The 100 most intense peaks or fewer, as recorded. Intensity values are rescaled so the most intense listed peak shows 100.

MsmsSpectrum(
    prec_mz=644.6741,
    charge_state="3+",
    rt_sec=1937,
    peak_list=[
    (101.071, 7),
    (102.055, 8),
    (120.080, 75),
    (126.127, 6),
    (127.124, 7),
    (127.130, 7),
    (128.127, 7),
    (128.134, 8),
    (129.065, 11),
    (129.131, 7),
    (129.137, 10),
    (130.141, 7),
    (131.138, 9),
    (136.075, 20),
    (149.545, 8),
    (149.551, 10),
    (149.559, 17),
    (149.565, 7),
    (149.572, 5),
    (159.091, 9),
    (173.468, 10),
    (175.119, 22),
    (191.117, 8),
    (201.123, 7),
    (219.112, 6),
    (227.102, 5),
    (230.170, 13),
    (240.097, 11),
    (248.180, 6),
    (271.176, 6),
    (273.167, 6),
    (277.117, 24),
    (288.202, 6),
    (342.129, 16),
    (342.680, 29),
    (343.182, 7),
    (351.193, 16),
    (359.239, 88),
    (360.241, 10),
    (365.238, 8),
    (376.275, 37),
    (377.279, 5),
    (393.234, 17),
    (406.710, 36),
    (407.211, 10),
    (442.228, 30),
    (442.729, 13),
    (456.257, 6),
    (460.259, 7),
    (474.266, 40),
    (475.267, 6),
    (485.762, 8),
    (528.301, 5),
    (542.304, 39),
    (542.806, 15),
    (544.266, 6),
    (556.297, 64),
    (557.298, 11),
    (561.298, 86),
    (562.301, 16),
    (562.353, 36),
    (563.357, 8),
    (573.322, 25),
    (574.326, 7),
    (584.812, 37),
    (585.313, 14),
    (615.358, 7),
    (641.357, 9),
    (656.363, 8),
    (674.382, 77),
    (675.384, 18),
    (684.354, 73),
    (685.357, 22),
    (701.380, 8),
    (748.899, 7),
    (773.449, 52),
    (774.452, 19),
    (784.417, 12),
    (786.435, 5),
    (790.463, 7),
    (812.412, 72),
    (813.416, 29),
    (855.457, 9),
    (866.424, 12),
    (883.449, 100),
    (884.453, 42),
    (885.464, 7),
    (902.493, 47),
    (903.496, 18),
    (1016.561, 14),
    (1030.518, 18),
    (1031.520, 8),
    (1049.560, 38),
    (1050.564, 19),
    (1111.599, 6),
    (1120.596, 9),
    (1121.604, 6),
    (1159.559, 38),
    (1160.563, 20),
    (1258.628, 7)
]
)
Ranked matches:
1) (+229.16)-YYQQAFEVLSN(+0.98)ALR [almost certain, 99%]
Modifications: a TMT 6/10/11-plex tag on the N-terminus and deamidation on N11
Formula: C86[13C]4H135N20[15N]O26
Error: +0.7 ppm
Matched intensity: 71%
Species: Chaetomium thermophilum
Neutral mass: 1931.000 Da
Order not fixed by the main ion series: none
Peak identities: 883.45: b5+ | 359.24: y3+ | 561.30: y5+ | 674.38: y6+ | 120.08: imm F | 684.35: b3+ | 812.41: b4+ | 556.30: b2+ | 773.45: y7+ | 902.49: y8+ | 884.45: b5+ isotope | 474.27: y4+ | 1049.56: y9+ | 1159.56: b7+ | 813.42: b4+ isotope | 277.12: internal-FE | 175.12: y1+ | 685.36: b3+ isotope | 1160.56: b7+ isotope | 136.08: imm Y | 774.45: y7+ isotope | 1050.56: y9+ isotope | 675.38: y6+ isotope | 903.50: y8+ isotope | 1030.52: b6+ | 393.23: b1+ | 562.30: y5+ isotope | 230.17: whole tag | 866.42: b5-NH3+ | 784.42: a4+ | 557.30: b2+ isotope | 360.24: y3+ isotope | 129.14: reporter | 1120.60: y10+ | 131.14: reporter | 855.46: a5+ | 1031.52: b6+ isotope | 128.13: reporter | 656.36: a3+ | 365.24: a1+ | 191.12: internal-AF-CO | 102.06: imm E | 130.14: reporter | 1258.63: b8+ | 129.13: reporter | 128.13: reporter | 101.07: imm Q | 127.12: reporter | 127.13: reporter | 201.12: internal-LS | 885.46: b5+ 2nd isotope | 126.13: reporter | 288.20: y2+ | 219.11: internal-AF | 475.27: y4+ isotope | 271.18: y2-NH3+ | 1121.60: y10+ isotope | 544.27: y5-NH3+ | 456.26: y4-H2O+ | 528.30: a2+

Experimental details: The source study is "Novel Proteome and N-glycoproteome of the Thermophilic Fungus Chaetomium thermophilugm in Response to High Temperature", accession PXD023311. Sample organism: Thermochaetoides thermophila. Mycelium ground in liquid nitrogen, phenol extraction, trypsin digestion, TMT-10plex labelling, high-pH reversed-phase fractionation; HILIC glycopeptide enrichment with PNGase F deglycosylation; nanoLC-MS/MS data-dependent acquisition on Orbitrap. Sample details: strain: CGMCC 3.17990; material: mycelium; medium: CCM medium; time: 3 days growth; temperature: 30, 50 and 55 °C mixed in one TMT set; fraction: 8. Enzymatic digestion was performed using trypsin. Mass spectrometer Q Exactive Plus, fragmentation HCD.